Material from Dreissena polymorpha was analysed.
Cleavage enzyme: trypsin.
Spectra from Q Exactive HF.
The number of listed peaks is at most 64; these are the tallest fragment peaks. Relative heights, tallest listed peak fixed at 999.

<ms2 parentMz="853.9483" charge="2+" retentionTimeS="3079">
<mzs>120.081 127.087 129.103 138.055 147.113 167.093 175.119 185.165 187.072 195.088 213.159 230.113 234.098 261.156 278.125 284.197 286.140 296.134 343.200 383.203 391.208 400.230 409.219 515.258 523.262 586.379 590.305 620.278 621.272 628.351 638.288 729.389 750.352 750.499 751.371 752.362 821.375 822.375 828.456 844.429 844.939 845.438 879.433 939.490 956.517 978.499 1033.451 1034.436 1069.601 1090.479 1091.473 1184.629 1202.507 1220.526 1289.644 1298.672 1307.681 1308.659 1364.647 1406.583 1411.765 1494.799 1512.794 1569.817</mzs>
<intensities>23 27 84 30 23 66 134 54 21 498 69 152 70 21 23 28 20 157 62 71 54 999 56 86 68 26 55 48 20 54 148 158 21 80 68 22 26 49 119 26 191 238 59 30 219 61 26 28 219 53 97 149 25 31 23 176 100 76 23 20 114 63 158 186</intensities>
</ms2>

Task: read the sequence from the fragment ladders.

Charge 2+ and m/z 853.9483 put the neutral mass of the precursor at 1705.882 Da.

The y series is read from the C-terminus and starts from water plus a proton (19.018):
y1 175.119: +156.101 = R
y ion 400.230: +225.111 = a gap that may be P + Q (this step gives no order)
y ion 515.258: +115.028 = D
y ion 729.389: +214.131 = a gap that may be L/I + T (this step gives no order)
y ion 828.456: +99.067 = V
y ion 956.517: +128.061 = Q
y ion 1069.601: +113.084 = L/I
y ion 1184.629: +115.028 = D
y ion 1298.672: +114.043 = N
y ion 1411.765: +113.093 = L/I
y ion 1512.794: +101.029 = T
y ion 1569.817: +57.023 = G
Last y -> MH+ (whole peptide): 137.07 = H

Beginning at a proton (1.007), read the b ions from the N-terminus:
b2 195.088: +194.081 = a gap that may be G + H (this step gives no order)
b3 296.134: +101.046 = T
b4 409.219: +113.085 = L/I
b5 523.262: +114.043 = N
b6 638.288: +115.026 = D
b7 751.371: +113.083 = L/I
b8 879.433: +128.062 = Q
b9 978.499: +99.066 = V

Together the steps give HGTLNDLQV[214.131]D[225.111]R, with each open stretch written as its mass. L = Leu or Ile.

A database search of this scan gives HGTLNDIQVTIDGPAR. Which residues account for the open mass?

214.131 Da is TI, whose residues add up to 214.132.
225.111 Da is GPA, whose residues add up to 225.111.
Peptide mass: 1705.875 Da (calculated).

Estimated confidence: 99%
Fragment ions:
* 400.230 = y4
* 195.088 = b2
* 845.438 = precursor-NH3 2+
* 1069.601 = y10
* 956.517 = y9
* 844.939 = precursor-H2O 2+
* 1569.817 = y15
* 1298.672 = y12
* 729.389 = y7
* 1512.794 = y14
* 296.134 = b3
* 1184.629 = y11
* 638.288 = b6
* 175.119 = y1
* 828.456 = y8
* 1411.765 = y13
* 515.258 = y5
* 383.203 = y4-NH3
* 751.371 = b7
* 523.262 = b5
* 167.093 = a2
* 1494.799 = y14-H2O
* 978.499 = b9
* 879.433 = b8
* 409.219 = b4
* 391.208 = b4-H2O
* 620.278 = b6-H2O
* 939.490 = y9-NH3
* 1289.644 = b12-H2O
* 278.125 = b3-H2O
* 286.140 = IDG internal